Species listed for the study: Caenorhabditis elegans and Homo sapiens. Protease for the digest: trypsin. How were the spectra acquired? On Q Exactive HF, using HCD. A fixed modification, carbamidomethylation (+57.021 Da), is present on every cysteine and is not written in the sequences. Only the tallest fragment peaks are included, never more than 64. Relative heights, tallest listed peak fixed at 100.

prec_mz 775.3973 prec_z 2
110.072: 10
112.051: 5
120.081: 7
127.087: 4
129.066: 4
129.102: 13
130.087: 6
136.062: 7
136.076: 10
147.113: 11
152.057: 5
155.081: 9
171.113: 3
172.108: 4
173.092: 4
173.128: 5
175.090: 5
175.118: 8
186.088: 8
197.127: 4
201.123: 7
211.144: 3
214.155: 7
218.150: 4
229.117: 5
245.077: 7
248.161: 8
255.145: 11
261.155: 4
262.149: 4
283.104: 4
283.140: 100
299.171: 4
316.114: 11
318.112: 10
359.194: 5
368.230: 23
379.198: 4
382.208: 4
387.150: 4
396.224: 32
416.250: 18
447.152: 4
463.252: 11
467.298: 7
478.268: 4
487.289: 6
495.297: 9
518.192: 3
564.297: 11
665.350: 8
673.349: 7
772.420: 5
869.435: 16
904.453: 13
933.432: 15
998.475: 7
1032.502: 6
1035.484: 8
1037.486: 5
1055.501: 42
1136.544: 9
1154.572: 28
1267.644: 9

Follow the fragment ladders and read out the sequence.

With m/z 775.3973 and charge 2+, the precursor has a neutral mass of 1548.780 Da.

The y ions, taken from the C-terminus, build up from water plus a proton (19.018):
y1 147.113: +128.095 = K
y2 248.161: +101.048 = T
y4 463.252: +215.091 = a mass that would fit N + T, or Q + S
y5 564.297: +101.045 = T
y6 665.350: +101.053 = T
y8 869.435: +204.085 = a mass that would fit F + G
y9 998.475: +129.040 = E
y10 1055.501: +57.026 = G
y11 1154.572: +99.071 = V
y12 1267.644: +113.072 = L/I
Gap between the last y ion and the whole peptide (MH+): 282.14 = an unresolved gap

b ladder from the N-terminus, baseline proton = 1.007:
b2 155.081: +154.074 = a mass that would fit G + P
b3 283.140: +128.059 = Q
b4 396.224: +113.084 = L/I
b5 495.297: +99.073 = V

That gives [gap 154.074]QLVGE[gap 204.085]TT[gap 215.091]TK; these steps do not settle the rest. Mass does not tell L from I, so L stands for either.

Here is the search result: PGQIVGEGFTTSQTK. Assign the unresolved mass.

Gap 154.074 -> PG (154.074)
Gap 204.085 -> GF (204.090)
Gap 215.091 -> SQ (215.091)
The peptide's calculated mass is 1548.778 Da.

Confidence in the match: very strong, 99%
Explained peaks:
m/z 120.081: immonium F
m/z 127.087: a2
m/z 129.102: y1-H2O
m/z 130.087: y1-NH3
m/z 147.113: y1
m/z 155.081: b2
m/z 186.088: int GQ
m/z 248.161: y2
m/z 255.145: a3
m/z 283.140: b3
m/z 299.171: int GQI
m/z 359.194: y3-NH3
m/z 368.230: a4
m/z 379.198: b4-NH3
m/z 396.224: b4
m/z 463.252: y4
m/z 467.298: a5
m/z 478.268: b5-NH3
m/z 495.297: b5
m/z 564.297: y5
m/z 665.350: y6
m/z 869.435: y8
m/z 998.475: y9
m/z 1037.486: y10-H2O
m/z 1055.501: y10
m/z 1154.572: y11
m/z 1267.644: y12